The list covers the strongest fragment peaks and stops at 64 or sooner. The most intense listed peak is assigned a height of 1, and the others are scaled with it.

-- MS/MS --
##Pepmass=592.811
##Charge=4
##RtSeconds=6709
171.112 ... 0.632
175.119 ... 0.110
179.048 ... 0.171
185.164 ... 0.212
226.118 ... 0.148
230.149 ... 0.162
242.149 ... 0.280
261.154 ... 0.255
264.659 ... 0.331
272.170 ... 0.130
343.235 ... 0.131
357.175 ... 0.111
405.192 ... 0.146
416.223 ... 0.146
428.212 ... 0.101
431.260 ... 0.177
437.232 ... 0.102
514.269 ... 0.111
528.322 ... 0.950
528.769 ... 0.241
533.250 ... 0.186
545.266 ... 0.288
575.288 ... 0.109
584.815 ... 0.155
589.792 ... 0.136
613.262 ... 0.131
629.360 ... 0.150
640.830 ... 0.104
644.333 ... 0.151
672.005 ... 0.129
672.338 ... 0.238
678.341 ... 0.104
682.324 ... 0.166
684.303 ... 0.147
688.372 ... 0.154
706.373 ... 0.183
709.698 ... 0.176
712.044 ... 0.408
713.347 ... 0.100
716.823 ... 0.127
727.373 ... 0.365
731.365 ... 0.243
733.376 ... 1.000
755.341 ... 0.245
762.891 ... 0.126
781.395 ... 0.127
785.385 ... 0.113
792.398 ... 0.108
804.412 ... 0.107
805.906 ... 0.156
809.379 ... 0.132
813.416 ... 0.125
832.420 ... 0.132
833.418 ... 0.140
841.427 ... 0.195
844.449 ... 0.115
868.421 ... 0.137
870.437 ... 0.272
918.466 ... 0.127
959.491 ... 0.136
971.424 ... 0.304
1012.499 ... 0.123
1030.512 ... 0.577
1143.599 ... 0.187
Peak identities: 261.15 = y3 +GGK | 431.26 = y5 +GL | 264.66 = y6^2 +P | 629.36 = y7 +T | 844.45 = y9 +TN | 1030.51 = y11 +GE | 1143.60 = y12 +I | 640.83 = y13^2 +H | 805.91 = y17^2 | 841.43 = y18^2 +A | 672.01 = y20^3 +M(ox)K(cam) | 709.70 = y21^3 +I | 733.38 = y22^3 +A | 171.11 = b2 +AV | 242.15 = b3 +A | 762.89 = b15^2 | 813.42 = b16^2 +T | 870.44 = b17^2 +N | 1012.50 = y11-18 | 832.42 = y18-18^2 | 804.41 = b16-18^2 | 672.34 = y20^3+i
Interpretation: AVAIM(ox)K(cam)ASATAHIGETNTPGLGGK
Probability correct: 85%
Modified residues: oxidation on M5 and carbamidomethylation on K6 | Monoisotopic mass: 2367.2216 Da | Matched intensity: 42% | Bond coverage: 14 of 23 | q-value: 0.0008 | Precursor neutral mass: 2367.215 Da | Residues whose order the peaks leave open: A1-V2, M5-K6, S8-A11, G14-E15, G20-L21, G22-K24

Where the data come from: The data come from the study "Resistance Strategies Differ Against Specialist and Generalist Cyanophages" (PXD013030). Sample conditions: organism: Synechococcus; treatment: cyanophage infection. enzyme=trypsin. Fragmentation by HCD; spectra measured on Q Exactive.